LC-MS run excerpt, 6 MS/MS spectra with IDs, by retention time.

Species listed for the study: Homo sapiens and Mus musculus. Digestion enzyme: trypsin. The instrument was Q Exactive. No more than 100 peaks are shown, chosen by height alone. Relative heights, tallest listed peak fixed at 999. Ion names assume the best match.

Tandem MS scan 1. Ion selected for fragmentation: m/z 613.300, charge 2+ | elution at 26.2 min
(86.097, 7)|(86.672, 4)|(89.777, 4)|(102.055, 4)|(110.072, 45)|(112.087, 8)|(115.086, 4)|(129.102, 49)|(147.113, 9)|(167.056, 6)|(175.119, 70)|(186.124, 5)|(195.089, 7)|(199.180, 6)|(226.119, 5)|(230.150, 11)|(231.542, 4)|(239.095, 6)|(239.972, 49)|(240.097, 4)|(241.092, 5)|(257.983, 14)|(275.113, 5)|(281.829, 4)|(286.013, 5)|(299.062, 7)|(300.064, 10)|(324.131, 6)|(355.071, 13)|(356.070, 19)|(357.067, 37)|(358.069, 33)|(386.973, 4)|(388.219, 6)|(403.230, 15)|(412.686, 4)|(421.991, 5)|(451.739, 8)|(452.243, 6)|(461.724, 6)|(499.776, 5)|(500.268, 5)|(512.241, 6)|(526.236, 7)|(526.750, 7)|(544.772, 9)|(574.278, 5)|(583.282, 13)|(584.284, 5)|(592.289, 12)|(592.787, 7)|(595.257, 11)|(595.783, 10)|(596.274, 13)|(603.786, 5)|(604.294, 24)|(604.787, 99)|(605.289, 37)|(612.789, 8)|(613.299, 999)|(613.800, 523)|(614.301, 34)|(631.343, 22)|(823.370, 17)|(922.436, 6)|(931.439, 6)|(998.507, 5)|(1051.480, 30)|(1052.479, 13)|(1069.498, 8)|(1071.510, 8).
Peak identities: 175.12 = y1, 403.23 = y3, 631.34 = y5, 451.74 = y7^2, 544.77 = y9^2, 195.09 = b2, 324.13 = b3, 595.26 = b5, 823.37 = b7, 922.44 = b8, 461.72 = b8^2, 1051.48 = b9, 1071.51 = y9-NH3, 604.29 = p-H2O^2, 604.79 = p-NH3^2, 613.30 = p^2, 102.06 = Imm-E, 110.07 = Imm-H, 112.09 = Imm-R-NH3, 452.24 = y7^2 iso1, 605.29 = p-NH3^2 iso1, 613.80 = p^2 iso1, 614.30 = p^2 iso2, 1052.48 = b9 iso1
Peptide matches:
1. HGERDVEVER | 99%

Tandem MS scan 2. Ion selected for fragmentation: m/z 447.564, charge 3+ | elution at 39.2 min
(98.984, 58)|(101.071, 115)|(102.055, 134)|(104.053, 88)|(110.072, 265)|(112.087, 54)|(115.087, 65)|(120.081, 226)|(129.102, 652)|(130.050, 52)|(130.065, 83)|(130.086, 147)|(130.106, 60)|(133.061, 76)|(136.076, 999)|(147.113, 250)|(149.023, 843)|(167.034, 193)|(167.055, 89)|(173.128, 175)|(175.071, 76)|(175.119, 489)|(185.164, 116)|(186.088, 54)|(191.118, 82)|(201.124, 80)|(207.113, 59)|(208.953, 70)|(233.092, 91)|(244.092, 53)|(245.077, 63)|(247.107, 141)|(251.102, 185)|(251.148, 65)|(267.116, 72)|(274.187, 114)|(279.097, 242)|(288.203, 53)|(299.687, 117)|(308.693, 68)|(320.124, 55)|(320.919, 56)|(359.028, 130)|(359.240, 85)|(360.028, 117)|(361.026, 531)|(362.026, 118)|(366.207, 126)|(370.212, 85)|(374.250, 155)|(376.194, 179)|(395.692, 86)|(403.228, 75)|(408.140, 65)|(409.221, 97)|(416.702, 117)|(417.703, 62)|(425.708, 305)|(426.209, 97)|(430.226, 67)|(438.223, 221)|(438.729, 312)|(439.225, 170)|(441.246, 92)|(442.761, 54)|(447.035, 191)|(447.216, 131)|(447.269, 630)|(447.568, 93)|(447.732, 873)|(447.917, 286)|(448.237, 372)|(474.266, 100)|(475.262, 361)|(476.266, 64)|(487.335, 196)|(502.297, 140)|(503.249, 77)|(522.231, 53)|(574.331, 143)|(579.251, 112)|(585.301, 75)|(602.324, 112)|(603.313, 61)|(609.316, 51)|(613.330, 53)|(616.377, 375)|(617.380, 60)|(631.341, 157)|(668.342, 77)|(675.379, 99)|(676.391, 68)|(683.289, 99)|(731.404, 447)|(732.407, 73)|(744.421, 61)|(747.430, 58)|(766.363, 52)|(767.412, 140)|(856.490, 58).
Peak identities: 175.12 = y1, 274.19 = y2, 403.23 = y3, 502.30 = y4, 631.34 = y5, 744.42 = y6, 441.25 = y7^2, 613.33 = y10^2, 409.22 = y10^3, 579.25 = b5-H2O, 175.07 = a2, 447.57 = p^3, 102.06 = Imm-E, 110.07 = Imm-H, 112.09 = Imm-R-NH3
Peptide matches:
1. DSEKHIEVEVR | 90%

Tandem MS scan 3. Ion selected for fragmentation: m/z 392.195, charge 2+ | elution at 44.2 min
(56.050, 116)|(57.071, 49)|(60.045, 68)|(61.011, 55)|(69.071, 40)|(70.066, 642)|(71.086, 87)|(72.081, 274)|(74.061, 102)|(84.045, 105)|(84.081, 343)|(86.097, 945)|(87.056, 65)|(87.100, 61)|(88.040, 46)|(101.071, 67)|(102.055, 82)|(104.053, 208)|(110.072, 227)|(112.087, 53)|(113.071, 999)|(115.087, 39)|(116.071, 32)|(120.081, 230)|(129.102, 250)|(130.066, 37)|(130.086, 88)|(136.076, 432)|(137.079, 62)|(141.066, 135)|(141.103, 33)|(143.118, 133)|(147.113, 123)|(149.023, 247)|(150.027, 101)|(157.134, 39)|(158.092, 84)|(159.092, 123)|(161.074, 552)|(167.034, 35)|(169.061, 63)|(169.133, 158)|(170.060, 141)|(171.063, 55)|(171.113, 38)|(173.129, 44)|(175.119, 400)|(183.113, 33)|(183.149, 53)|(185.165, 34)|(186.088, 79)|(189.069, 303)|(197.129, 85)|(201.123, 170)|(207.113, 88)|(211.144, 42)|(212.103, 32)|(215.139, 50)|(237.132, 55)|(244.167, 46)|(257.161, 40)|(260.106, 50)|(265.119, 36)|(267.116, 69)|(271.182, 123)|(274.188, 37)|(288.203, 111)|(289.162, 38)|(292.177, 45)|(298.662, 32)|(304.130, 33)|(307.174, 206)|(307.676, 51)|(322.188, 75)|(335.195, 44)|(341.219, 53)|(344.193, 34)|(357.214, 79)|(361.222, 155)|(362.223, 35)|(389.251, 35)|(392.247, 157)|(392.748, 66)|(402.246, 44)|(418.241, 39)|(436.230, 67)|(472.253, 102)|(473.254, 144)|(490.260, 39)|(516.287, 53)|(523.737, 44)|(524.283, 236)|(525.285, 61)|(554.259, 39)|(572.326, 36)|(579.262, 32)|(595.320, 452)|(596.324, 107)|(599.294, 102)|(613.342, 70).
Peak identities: 175.12 = y1, 274.19 = y2, 361.22 = y3, 524.28 = y4, 595.32 = y5, 189.07 = b2, 260.11 = b3, 158.09 = y1-NH3, 257.16 = y2-NH3, 344.19 = y3-NH3, 161.07 = a2, 60.05 = Imm-S, 72.08 = Imm-V, 104.05 = Imm-M, 112.09 = Imm-R-NH3, 136.08 = Imm-Y, 137.08 = Imm-Y iso1, 362.22 = y3 iso1, 525.29 = y4 iso1, 596.32 = y5 iso1
Peptide matches:
1. GMAYSVR | 99%

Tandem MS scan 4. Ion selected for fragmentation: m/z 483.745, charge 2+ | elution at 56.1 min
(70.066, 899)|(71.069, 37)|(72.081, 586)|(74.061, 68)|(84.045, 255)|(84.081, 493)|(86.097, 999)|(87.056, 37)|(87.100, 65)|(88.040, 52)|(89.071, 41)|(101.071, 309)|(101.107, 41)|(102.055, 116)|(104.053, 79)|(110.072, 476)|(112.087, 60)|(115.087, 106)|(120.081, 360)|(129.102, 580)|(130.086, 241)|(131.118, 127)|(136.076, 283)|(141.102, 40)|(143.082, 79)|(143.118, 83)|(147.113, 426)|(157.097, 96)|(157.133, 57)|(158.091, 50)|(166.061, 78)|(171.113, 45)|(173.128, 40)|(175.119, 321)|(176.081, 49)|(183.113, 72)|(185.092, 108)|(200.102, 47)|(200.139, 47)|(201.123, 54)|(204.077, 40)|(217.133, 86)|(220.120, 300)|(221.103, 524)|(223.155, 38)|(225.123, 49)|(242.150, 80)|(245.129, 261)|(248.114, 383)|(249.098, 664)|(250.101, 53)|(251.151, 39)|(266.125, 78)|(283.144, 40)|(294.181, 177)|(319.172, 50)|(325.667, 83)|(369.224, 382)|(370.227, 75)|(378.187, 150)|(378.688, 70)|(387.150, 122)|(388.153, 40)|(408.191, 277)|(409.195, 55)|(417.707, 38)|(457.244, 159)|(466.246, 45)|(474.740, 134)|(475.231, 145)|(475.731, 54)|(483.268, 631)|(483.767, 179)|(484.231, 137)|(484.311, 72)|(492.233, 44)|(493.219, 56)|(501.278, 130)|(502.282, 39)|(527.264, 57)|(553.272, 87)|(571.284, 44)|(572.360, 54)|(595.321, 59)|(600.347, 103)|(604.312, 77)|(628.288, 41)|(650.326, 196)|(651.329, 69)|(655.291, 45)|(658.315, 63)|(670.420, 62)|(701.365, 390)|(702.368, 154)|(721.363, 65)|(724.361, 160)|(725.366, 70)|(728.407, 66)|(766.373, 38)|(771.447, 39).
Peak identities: 147.11 = y1, 294.18 = y2, 457.24 = y3, 604.31 = y4, 701.37 = y5, 266.13 = b2, 129.10 = y1-H2O, 130.09 = y1-NH3, 248.11 = b2-H2O, 249.10 = b2-NH3, 492.23 = b4-H2O, 493.22 = b4-NH3, 101.07 = a1, 474.74 = p-H2O^2, 475.23 = p-NH3^2, 408.19 = PFY internal, 70.07 = Imm-P, 84.05 = Imm-Q-NH3, 84.08 = Imm-K-NH3, 101.11 = Imm-K, 110.07 = Imm-H, 120.08 = Imm-F, 136.08 = Imm-Y, 71.07 = Imm-P iso1, 250.10 = b2-NH3 iso1, 409.20 = PFY internal iso1, 475.73 = p-NH3^2 iso1, 702.37 = y5 iso1
Peptide matches:
1. QHPFYFK | 99%

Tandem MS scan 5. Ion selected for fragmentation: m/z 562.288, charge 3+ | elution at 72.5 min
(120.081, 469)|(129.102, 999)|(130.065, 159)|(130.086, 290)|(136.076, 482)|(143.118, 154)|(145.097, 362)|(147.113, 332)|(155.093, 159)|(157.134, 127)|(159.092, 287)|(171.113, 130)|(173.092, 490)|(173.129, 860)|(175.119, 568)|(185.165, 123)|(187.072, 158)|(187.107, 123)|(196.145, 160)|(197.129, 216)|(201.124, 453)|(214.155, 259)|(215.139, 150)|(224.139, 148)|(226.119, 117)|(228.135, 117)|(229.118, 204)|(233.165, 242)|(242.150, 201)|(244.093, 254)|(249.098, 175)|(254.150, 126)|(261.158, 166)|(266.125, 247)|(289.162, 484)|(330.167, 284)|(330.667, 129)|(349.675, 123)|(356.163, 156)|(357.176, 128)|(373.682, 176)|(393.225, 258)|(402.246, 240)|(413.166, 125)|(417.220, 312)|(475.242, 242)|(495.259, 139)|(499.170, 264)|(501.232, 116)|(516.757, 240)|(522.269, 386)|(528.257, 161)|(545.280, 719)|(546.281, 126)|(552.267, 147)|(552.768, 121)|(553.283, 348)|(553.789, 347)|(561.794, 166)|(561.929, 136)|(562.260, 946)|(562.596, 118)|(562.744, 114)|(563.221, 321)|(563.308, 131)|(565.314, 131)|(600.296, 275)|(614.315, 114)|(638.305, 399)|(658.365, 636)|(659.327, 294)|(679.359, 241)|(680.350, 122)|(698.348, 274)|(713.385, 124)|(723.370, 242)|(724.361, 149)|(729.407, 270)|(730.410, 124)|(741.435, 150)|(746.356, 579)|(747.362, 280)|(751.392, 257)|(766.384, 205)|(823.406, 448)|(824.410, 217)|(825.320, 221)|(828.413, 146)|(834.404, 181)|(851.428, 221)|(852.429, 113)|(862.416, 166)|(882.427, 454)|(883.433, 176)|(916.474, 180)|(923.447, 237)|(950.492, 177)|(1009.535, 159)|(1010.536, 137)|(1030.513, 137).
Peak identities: 175.12 = y1, 289.16 = y2, 417.22 = y3, 545.28 = y4, 658.37 = y5, 729.41 = y6, 501.23 = b4, 600.30 = b5, 713.39 = b6, 828.41 = b7, 528.26 = y4-NH3, 226.12 = b2-H2O, 546.28 = y4 iso1, 730.41 = y6 iso1
Peptide matches:
1. DKQEVLDQALQQNR | 90%

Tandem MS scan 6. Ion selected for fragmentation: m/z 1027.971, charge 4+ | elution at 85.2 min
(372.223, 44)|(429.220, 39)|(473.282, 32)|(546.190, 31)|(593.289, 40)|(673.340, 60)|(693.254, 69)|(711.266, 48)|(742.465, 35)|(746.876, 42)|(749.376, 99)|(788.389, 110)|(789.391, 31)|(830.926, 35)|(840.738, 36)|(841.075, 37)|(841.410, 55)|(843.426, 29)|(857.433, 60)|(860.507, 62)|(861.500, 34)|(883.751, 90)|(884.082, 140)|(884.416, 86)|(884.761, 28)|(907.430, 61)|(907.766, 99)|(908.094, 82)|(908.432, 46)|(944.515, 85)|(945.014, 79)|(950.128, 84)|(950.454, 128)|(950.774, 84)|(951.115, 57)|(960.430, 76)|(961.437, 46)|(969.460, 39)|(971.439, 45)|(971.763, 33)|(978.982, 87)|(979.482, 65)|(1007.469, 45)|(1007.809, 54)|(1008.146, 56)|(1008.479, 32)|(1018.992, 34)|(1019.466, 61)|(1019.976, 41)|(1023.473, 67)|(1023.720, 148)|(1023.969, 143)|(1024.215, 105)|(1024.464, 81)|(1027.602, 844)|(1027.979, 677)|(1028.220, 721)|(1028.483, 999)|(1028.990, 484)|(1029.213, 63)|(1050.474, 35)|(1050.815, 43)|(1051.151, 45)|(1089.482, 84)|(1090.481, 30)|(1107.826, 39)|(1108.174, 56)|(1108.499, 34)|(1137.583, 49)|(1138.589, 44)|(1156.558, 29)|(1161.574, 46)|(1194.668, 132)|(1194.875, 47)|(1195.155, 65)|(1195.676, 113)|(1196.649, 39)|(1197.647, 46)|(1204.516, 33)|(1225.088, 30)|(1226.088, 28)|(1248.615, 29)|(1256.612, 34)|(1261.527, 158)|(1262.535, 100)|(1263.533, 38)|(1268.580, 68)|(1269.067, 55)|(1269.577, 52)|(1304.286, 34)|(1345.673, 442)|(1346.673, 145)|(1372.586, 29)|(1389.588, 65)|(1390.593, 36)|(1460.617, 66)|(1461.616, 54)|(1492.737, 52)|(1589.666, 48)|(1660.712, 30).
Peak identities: 473.28 = y4, 788.39 = y7, 960.43 = y9, 1089.48 = y10, 1204.52 = y11, 1261.53 = y12, 1389.59 = y13, 1460.62 = y14, 1589.67 = y15, 1660.71 = y16, 1268.58 = y24^2, 843.43 = b9, 1256.61 = b14, 1156.56 = b23^2, 1225.09 = b24^2, 840.74 = b25^3, 883.75 = b26^3, 907.43 = b27^3, 950.13 = b28^3, 1007.47 = b30^3, 1050.47 = b31^3, 1107.83 = b33^3, 1372.59 = y13-NH3, 1023.47 = p-H2O^4, 1023.72 = p-NH3^4, 789.39 = y7 iso1, 841.08 = b25^3 iso1, 841.41 = b25^3 iso2, 884.08 = b26^3 iso1, 884.42 = b26^3 iso2, 907.77 = b27^3 iso1, 908.09 = b27^3 iso2, 908.43 = b27^3 iso3, 950.45 = b28^3 iso1, 961.44 = y9 iso1, 1007.81 = b30^3 iso1, 1008.15 = b30^3 iso2, 1008.48 = b30^3 iso3, 1023.97 = p-NH3^4 iso1, 1024.22 = p-NH3^4 iso2, 1024.46 = p-NH3^4 iso3, 1050.82 = b31^3 iso1, 1051.15 = b31^3 iso2, 1090.48 = y10 iso1, 1262.54 = y12 iso1, 1263.53 = y12 iso2, 1390.59 = y13 iso1, 1461.62 = y14 iso1
Peptide matches:
1. AGTGLKGEEVEGAGWMPGREPTTHAEAQGDEGDGEEGLQR | 99%